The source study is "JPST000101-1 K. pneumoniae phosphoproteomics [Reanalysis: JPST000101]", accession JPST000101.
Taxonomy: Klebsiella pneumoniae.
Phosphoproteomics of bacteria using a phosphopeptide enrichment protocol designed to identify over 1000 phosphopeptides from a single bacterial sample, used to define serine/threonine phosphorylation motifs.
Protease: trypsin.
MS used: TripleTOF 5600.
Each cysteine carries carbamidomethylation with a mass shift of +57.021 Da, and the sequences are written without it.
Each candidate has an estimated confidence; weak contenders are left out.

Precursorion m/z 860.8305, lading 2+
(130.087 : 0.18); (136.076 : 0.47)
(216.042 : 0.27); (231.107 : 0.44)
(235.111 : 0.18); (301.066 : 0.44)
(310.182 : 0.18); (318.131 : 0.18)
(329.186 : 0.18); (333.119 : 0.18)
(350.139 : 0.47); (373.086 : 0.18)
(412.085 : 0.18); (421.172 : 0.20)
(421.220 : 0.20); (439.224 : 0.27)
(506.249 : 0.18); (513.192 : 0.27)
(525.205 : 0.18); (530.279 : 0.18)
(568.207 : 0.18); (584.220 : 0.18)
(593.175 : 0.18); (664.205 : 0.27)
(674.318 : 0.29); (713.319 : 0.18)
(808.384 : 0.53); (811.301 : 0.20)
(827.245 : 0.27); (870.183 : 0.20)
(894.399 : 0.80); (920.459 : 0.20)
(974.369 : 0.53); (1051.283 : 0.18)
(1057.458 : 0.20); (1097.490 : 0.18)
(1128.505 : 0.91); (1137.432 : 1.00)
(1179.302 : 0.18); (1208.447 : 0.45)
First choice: YGEY[+79.9663]AYYEYEYK
Conf.: 85%
Alternatives: -
PTMs: phosphorylation on Y4 | Elemental formula: C80H98N13O28P | Matched intensity: 36%
Interpreted peaks:
ion	m/z
y2	310.18
y3	439.22
y6	894.40
y7	1057.46
y8	1128.51
b3	350.14
b4	593.18
b5	664.21
y1-17	130.09
y3-18	421.22
y5-18	713.32
imm. Y	136.08